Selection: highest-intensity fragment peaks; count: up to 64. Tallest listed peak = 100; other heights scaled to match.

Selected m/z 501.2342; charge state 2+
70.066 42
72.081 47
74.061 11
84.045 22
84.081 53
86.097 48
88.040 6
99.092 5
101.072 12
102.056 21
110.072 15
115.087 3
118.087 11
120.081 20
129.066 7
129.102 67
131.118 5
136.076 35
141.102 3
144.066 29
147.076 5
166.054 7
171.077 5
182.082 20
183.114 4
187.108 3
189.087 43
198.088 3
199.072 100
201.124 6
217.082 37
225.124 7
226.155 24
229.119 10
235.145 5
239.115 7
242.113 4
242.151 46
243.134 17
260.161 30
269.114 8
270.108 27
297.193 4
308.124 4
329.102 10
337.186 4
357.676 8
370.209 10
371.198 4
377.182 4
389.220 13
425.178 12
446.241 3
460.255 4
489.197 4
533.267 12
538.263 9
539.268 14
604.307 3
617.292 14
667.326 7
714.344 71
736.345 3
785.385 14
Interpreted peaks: 182.082 [y1+ +Y] | 269.114 [y2+ +S] | 489.197 [y4+ +YG] | 617.292 [y5+ +K] | 714.344 [y6+ +P] | 357.676 [y6++] | 785.385 [y7+ +A] | 217.082 [b2+ +DT] | 308.124 [y3-H2O+] | 199.072 [b2-H2O+] | 270.108 [b3-H2O+] | 88.040 [a1+] | 189.087 [a2+] | 297.193 [APK internal] | 389.220 [PKY internal] | 446.241 [PKYG internal] | 460.255 [APKY internal] | 70.066 [imm. P] | 74.061 [imm. T] | 84.081 [imm. K-NH3] | 136.076 [imm. Y]
Shortlist:
  DTAPKYGSY 0.99
Calculated mass: 1000.4502 Da
Precursor mass error: +3.7 ppm
Share of listed intensity explained: 47%
Cleavages seen: 6 of 8
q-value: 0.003
Species: Homo sapiens
Observed mass: 1000.454 Da
Order not fixed by the main ion series: D1-T2, Y6-G7

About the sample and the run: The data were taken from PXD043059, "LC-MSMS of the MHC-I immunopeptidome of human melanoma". In terms of species, the sample is from Homo sapiens. Sample conditions: extract: MHC class I immunoprecipitated peptides. Measurement was carried out with no protease digestion. The spectra were recorded on orbitrap.